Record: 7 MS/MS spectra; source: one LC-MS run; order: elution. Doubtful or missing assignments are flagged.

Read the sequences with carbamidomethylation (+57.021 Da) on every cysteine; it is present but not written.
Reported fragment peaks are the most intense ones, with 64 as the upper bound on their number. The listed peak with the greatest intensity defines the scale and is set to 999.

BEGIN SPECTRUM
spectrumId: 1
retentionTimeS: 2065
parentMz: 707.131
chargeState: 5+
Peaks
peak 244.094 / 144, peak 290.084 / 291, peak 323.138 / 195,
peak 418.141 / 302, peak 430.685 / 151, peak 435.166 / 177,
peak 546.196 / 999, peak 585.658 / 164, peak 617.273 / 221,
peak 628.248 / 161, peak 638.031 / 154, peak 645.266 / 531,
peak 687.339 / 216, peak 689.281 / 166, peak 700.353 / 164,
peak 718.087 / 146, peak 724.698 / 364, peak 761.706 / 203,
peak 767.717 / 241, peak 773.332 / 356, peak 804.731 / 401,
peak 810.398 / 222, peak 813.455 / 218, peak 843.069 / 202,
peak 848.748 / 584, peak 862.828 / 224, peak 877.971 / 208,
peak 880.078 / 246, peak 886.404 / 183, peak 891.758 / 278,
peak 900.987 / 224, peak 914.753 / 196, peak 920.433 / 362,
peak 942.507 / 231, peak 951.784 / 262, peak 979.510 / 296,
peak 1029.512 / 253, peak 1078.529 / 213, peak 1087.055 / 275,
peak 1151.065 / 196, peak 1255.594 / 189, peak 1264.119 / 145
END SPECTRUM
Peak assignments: y7 813.455 | y8 942.507 | y12++ 700.353 | y15++ 877.971 | y15+++ 585.658 | y18++ 1029.512 | y19+++ 724.698 | y20++ 1151.065 | y20+++ 767.717 | y21+++ 810.398 | y22+++ 848.748 | y24+++ 920.433 | b2 290.084 | b3 418.141 | b4 546.196 | b5 645.266 | b6 773.332 | y22-NH3++ 1264.119 | b5-NH3 628.248 | a5 617.273 | int QD 244.094
Best hit: CEQQVQSQDQENTSDLKNSEQIESHKVTNK
P(correct): 0.90
Mods: only the fixed ones
Calculated mass: 3530.6179 Da

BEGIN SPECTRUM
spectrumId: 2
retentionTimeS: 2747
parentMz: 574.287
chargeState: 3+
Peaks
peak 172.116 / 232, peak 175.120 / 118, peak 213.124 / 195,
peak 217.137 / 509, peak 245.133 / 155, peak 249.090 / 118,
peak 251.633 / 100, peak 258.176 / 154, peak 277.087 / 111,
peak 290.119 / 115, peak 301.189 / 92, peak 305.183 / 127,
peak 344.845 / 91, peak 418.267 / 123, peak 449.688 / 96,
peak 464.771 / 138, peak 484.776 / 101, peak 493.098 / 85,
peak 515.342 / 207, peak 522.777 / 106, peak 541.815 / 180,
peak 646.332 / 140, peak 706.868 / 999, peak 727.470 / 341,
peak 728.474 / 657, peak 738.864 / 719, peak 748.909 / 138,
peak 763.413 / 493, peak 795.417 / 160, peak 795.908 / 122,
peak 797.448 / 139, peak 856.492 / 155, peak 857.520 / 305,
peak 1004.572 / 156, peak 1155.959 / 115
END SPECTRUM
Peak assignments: y1 175.120 | y4 515.342 | y4++ 258.176 | y8++ 464.771 | y11++ 646.332 | y13++ 738.864 | y14++ 795.417 | b2 245.133 | y13-CH4SO++ 706.868 | y14-CH4SO++ 763.413 | a2 217.137
Best hit: MLGQM(ox)TDQVADLRAR
P(correct): 0.90
Mods: oxidation on M5
Calculated mass: 1719.8396 Da
Further peaks fit a co-eluting peptide: AAM(ox)EPIVISAK/2 at m/z 573.31, with b3 290.119 | y3 305.183 | y4 418.267 | y7 727.470

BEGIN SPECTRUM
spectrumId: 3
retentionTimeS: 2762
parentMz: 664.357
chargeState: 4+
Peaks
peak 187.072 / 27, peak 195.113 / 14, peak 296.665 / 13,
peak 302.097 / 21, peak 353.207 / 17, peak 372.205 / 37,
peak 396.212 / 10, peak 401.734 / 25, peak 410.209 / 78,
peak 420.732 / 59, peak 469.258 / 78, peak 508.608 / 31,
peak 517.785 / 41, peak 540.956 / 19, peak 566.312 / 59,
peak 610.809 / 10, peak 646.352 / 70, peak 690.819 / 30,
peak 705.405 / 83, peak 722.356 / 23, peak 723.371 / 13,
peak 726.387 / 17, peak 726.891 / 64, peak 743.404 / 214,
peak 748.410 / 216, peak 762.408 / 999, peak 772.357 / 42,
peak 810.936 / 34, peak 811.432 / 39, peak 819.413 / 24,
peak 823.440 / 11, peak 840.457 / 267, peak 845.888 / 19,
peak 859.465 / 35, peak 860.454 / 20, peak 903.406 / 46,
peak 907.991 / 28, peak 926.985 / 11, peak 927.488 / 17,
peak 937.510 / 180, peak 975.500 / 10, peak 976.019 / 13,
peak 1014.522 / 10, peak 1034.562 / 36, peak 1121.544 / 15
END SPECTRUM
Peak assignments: y6 646.352 | y7 743.404 | y7++ 372.205 | y8 840.457 | y8++ 420.732 | y9 937.510 | y9++ 469.258 | y10 1034.562 | y10++ 517.785 | y11++ 566.312 | y19++ 926.985 | b6++ 296.665 | b7 705.405 | b7++ 353.207 | b8++ 401.734 | b15++ 726.891 | b16++ 762.408 | b16+++ 508.608 | b17++ 810.936 | b17+++ 540.956 | b18++ 859.465 | b19++ 907.991 | y7-NH3 726.387 | y8-NH3 823.440 | int PP 195.113 | b17++ iso1 811.432 | y19++ iso1 927.488
Best hit: SGPRPPLPPDRPGAGAPPPPPPSTSVR
P(correct): 0.90
Mods: none
Calculated mass: 2653.4089 Da

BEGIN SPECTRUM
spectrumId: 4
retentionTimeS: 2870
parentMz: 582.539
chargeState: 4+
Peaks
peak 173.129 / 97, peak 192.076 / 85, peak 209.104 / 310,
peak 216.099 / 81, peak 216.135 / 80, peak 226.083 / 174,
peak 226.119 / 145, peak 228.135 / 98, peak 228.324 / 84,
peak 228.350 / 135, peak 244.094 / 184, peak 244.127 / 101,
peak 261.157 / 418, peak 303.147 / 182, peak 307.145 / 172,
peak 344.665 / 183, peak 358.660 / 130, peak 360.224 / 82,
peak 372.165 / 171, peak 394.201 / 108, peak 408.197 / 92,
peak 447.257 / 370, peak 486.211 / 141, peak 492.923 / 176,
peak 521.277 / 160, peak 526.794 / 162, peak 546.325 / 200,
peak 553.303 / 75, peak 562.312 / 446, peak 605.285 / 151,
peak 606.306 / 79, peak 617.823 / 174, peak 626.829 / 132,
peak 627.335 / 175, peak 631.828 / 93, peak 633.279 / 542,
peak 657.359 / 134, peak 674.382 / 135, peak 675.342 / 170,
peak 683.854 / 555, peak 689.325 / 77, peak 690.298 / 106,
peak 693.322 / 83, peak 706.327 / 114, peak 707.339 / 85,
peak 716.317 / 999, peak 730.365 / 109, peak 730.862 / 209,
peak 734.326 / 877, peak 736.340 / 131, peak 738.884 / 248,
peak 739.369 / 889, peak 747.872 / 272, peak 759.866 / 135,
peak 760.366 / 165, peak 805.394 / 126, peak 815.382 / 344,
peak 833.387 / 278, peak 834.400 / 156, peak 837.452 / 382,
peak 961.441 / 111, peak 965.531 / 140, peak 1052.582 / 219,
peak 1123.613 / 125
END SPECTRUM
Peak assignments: y2 261.157 | y3 360.224 | y4 447.257 | y5 546.325 | y6 674.382 | y7 837.452 | y8 965.531 | y9 1052.582 | y9++ 526.794 | y10 1123.613 | y10++ 562.312 | y11++ 626.829 | y12++ 683.854 | y13++ 747.872 | b2 209.104 | b3 372.165 | b5 486.211 | b6 633.279 | b7 734.326 | b8 833.387 | b9 961.441 | y2-NH3 244.127 | y6-NH3 657.359 | y10-H2O++ 553.303 | y11-H2O++ 617.823 | y12-NH3++ 675.342 | y13-H2O++ 738.884 | y13-NH3++ 739.369 | b7-H2O 716.317 | b7-H2O++ 358.660 | b8-H2O 815.382 | b8-H2O++ 408.197 | a6 605.285 | a7 706.327 | int NE-CO 216.099 | int SK 216.135 | int NE-H2O 226.083 | int VQ 228.135 | int NE 244.094 | y11++ iso1 627.335
Best hit: AHYGGFTVQNEASKYQVSVNK
P(correct): 0.99
Mods: none
Calculated mass: 2326.1342 Da

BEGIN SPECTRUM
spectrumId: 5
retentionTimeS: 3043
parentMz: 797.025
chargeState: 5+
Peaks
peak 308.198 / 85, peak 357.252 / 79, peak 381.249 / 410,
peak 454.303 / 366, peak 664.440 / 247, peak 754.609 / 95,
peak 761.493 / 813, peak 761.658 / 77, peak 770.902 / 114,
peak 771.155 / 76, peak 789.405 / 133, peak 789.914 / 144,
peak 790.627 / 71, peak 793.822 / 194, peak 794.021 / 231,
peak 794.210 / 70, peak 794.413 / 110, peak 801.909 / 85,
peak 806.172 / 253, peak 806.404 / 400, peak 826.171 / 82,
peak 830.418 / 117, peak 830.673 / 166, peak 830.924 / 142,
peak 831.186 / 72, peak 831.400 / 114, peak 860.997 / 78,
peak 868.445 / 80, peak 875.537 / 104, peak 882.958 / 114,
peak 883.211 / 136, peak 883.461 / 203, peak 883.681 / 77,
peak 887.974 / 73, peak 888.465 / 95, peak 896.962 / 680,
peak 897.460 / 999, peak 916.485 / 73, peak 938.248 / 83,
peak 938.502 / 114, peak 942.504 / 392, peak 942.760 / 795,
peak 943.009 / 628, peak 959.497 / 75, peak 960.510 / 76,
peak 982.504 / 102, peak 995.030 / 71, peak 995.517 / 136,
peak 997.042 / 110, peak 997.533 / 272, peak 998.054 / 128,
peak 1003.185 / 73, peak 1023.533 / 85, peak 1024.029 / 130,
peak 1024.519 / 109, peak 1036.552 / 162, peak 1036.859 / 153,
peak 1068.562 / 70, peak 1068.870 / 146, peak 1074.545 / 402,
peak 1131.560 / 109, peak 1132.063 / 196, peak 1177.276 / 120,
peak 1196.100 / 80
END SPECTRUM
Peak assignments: y3 357.252 | y4 454.303 | y6 664.440 | y7 761.493 | y7++ 381.249 | y8 875.537 | y19++ 997.042 | b16++ 868.445 | b17++ 896.962 | b19++ 995.030 | b20++ 1023.533 | b22++ 1131.560 | int PPL 308.198 | b17++ iso1 897.460 | b20++ iso1 1024.029 | b22++ iso1 1132.063
Best hit: SQPPRVPQASPRPYSSGPVGSEKPPKGSSYNPPLPPLK
P(correct): 0.90
Mods: none
Calculated mass: 3980.0908 Da

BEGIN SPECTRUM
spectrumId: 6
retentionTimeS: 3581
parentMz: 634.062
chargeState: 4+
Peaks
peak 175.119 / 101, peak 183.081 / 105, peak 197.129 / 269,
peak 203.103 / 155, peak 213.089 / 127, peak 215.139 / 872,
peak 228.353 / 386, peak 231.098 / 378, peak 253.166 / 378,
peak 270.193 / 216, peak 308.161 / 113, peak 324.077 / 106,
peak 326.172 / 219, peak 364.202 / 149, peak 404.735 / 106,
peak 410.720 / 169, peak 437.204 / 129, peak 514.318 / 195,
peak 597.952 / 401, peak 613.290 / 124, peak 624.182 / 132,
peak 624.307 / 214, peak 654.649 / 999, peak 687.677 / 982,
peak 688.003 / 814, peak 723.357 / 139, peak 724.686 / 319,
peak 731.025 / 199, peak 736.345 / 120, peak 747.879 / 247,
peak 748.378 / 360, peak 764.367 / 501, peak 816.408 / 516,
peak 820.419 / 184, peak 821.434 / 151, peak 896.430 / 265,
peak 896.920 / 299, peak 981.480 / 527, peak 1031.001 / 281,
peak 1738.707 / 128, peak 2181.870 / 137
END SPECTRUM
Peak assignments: y1 175.119 | y5 624.307 | y7 820.419 | y7++ 410.720 | y13++ 747.879 | y14++ 816.408 | y15++ 896.430 | y15+++ 597.952 | y17++ 981.480 | y17+++ 654.649 | y18++ 1031.001 | y18+++ 687.677 | y20+++ 764.367 | b3-H2O 326.172 | b16-H2O++ 896.920 | a2 215.139 | int PV 197.129 | int TE-CO 203.103 | int TE-H2O 213.089 | int TE 231.098 | y13++ iso1 748.378
Best hit: EITEVGLCHAQDRGFPVSFQSR
P(correct): 0.90
Mods: only the fixed ones
Calculated mass: 2532.2180 Da

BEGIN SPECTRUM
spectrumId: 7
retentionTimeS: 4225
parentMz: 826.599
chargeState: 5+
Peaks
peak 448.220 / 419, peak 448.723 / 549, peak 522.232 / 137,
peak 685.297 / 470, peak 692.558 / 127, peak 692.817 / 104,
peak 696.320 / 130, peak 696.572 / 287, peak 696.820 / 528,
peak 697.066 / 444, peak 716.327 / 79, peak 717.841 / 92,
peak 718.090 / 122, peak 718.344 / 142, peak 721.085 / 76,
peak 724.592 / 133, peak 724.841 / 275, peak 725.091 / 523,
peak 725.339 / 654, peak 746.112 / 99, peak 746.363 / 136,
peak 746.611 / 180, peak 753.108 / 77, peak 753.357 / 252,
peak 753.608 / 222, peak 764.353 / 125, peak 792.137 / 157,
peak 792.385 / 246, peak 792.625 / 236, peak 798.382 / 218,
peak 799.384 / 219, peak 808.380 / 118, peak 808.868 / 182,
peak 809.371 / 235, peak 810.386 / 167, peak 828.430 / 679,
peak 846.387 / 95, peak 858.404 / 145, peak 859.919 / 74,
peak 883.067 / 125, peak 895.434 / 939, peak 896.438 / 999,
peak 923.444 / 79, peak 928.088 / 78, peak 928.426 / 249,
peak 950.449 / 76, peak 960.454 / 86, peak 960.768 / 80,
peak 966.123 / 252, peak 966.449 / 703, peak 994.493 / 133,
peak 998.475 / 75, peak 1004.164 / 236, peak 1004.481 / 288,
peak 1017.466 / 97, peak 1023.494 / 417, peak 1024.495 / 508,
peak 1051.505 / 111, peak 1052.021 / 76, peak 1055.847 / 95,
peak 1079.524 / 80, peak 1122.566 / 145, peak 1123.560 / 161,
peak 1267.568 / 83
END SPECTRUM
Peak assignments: y4 522.232 | y5 685.297 | y6 798.382 | y7 895.434 | y7++ 448.220 | y9 1023.494 | y10 1122.566 | b6 696.320 | b15++ 808.380 | y14-NH3++ 792.385 | y6 iso1 799.384 | y7 iso1 896.438 | y9 iso1 1024.495 | y10 iso1 1123.560
Best hit: LHGEQMASYFGHSVAVTDVNGDGRHDLLVGAPLYMESR
P(correct): 0.60
Not ruled out: anything else, probability 0.40

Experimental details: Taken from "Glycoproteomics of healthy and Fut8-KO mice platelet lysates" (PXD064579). The sample originates from Mus musculus. Recorded for this sample: material: platelet lysate; extract: HILIC glycopeptide enrichment of tryptic peptides. Cleaved with trypsin. MS instrument: Orbitrap Exploris 480 | fragmentation: HCD.